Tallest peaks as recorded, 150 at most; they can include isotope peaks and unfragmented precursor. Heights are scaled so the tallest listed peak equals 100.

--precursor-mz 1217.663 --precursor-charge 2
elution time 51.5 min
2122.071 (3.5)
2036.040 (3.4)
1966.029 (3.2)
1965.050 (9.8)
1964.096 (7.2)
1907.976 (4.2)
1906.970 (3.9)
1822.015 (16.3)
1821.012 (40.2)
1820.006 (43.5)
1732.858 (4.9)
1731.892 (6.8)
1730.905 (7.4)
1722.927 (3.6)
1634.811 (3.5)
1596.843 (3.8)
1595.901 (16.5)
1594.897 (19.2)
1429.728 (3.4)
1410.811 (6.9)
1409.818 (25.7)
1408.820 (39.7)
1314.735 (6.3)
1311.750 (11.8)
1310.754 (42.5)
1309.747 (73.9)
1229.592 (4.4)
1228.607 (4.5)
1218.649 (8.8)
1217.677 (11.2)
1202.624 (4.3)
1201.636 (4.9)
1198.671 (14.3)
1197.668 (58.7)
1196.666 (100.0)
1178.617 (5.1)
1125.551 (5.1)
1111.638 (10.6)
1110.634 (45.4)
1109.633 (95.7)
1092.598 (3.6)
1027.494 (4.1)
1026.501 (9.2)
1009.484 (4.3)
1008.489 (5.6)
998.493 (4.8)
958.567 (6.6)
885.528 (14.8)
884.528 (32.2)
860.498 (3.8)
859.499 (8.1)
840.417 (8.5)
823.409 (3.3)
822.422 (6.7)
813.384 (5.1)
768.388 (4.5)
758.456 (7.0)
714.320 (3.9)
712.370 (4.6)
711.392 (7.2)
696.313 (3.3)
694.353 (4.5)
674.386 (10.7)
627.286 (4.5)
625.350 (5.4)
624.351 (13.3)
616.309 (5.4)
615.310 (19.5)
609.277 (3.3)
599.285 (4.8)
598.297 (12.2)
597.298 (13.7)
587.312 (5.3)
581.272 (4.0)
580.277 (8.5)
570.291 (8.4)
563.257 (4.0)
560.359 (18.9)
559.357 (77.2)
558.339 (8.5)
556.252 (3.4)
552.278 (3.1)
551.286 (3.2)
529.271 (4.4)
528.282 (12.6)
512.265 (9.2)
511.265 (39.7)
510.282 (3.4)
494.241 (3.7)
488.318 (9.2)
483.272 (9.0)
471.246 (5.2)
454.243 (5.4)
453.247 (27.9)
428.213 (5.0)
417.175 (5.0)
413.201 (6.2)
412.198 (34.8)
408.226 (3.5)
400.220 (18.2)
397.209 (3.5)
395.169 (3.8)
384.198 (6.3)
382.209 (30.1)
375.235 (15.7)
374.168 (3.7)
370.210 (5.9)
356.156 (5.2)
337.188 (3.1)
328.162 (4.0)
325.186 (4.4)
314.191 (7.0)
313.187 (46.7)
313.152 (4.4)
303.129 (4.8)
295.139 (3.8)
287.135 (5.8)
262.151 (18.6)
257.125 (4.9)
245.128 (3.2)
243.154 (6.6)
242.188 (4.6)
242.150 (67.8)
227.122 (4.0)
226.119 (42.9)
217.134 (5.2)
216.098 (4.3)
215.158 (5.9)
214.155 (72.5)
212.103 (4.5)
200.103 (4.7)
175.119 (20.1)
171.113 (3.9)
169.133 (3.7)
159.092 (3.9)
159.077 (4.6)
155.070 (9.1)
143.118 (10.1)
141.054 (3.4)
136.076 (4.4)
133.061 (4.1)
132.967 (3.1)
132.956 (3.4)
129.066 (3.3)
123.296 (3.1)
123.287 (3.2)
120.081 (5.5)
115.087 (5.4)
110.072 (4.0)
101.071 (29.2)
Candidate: (cam)-ALASAGSPQWVISPQPLDALLSR
P(correct): 0.75
What each peak is:
y1 175.119
y2 262.151
y3 375.235
y4 488.318
y5 559.357
y6 674.386
y8 884.528
y10 1109.633
y11 1196.666
y12 1309.747
y13 1408.820
y14 1594.897
y16 1820.006
b1 129.066
b2 242.150
b3 313.187
b4 400.220
b6 528.282
b7 615.310
b8 712.370
b9 840.417
b10 1026.501
y2-NH3 245.128
y10-NH3 1092.598
b4-H2O 382.209
b5-H2O 453.247
b7-H2O 597.298
b8-H2O 694.353
b10-H2O 1008.489
a1 101.071
a2 214.155
a7 587.312
int(AS) 159.077
int(SAG) 216.098
int(PQ) 226.119
int(ASAG) 287.135
int(SPQ-H2O) 295.139
int(SAGS) 303.129
int(SPQ) 313.152
int(PLDA) 397.209
int(PQW) 412.198
int(PQWV) 511.265
int(PQPLD) 551.286
int(PQWVI) 624.351
imm(W) 159.092
a2 iso1 215.158
int(PQ) iso1 227.122
b2 iso1 243.154
b3 iso1 314.191
int(PQW) iso1 413.201
int(PQWV) iso1 512.265
y5 iso1 560.359
b7 iso1 616.309
int(PQWVI) iso1 625.350
y8 iso1 885.528
b10-H2O iso1 1009.484
y10 iso1 1110.634
y10 iso2 1111.638
y11 iso1 1197.668
y11 iso2 1198.671
y12 iso1 1310.754
y12 iso2 1311.750
y13 iso1 1409.818
y13 iso2 1410.811
y14 iso1 1595.901
y16 iso1 1821.012
y16 iso2 1822.015

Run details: organism=Methylomonas sp. Recorded for this sample: strain: DH-1; material: cells; medium: nitrate mineral salts medium with 20% methane. enzyme=trypsin. Which instrument and fragmentation? Q Exactive Plus and HCD.